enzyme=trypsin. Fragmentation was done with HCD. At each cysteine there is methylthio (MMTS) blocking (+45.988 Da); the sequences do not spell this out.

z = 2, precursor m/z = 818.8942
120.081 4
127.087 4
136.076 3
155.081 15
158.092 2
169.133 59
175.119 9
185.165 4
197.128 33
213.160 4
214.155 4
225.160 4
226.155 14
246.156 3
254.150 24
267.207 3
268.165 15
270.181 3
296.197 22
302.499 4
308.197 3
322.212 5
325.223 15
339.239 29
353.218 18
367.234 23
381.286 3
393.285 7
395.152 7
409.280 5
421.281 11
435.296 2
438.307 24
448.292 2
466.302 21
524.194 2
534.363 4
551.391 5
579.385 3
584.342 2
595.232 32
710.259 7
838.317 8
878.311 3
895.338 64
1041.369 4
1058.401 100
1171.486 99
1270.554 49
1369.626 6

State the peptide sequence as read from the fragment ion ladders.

Precursor m/z 818.8942 at 2+ works out to 1635.774 Da neutral mass.

y ladder, starting at 19.018 for water plus a proton, read from the C-terminus:
y1 175.119: +156.101 = R
y2 246.156: +71.037 = A
y3 395.152: +148.996 = C(+45.99)
y4 524.194: +129.042 = E
y5 595.232: +71.038 = A
y6 710.259: +115.027 = D
y7 838.317: +128.058 = Q
y8 895.338: +57.021 = G
y9 1058.401: +163.063 = Y
y10 1171.486: +113.085 = L/I
y11 1270.554: +99.068 = V
y12 1369.626: +99.072 = V
Interval from the last y ion to the full peptide (MH+): 267.16 = a stretch of undetermined residues

b ladder from the N-terminus, baseline proton = 1.007:
b 268.165: +267.158 = a stretch of undetermined residues
b 367.234: +99.069 = V
b 466.302: +99.068 = V
b 579.385: +113.083 = L/I

From these steps alone: (267.158 Da)VVLYGQDAECAR. L stands for leucine or isoleucine, which have the same mass.

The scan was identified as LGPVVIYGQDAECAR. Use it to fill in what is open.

The gap of 267.158 is LGP, calculated 267.158.
Whole peptide: calculated 1635.775 Da, measured 1635.774.

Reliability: 99%
Peak identities:
m/z 127.087: int. GP-CO
m/z 136.076: Imm-Y
m/z 155.081: int. GP
m/z 158.092: y1-NH3+
m/z 169.133: int. PV-CO
m/z 175.119: y1+
m/z 185.165: int. VI-CO
m/z 197.128: int. PV
m/z 213.160: int. VI
m/z 246.156: y2+
m/z 254.150: int. GPV
m/z 268.165: b3+
m/z 296.197: int. PVV
m/z 339.239: a4+
m/z 353.218: int. GPVV
m/z 367.234: b4+
m/z 395.152: y3+
m/z 409.280: int. PVVI
m/z 438.307: a5+
m/z 448.292: b5-H2O+
m/z 466.302: b5+
m/z 524.194: y4+
m/z 551.391: a6+
m/z 579.385: b6+
m/z 595.232: y5+
m/z 710.259: y6+
m/z 838.317: y7+
m/z 878.311: y8-NH3+
m/z 895.338: y8+
m/z 1041.369: y9-NH3+
m/z 1058.401: y9+
m/z 1171.486: y10+
m/z 1270.554: y11+
m/z 1369.626: y12+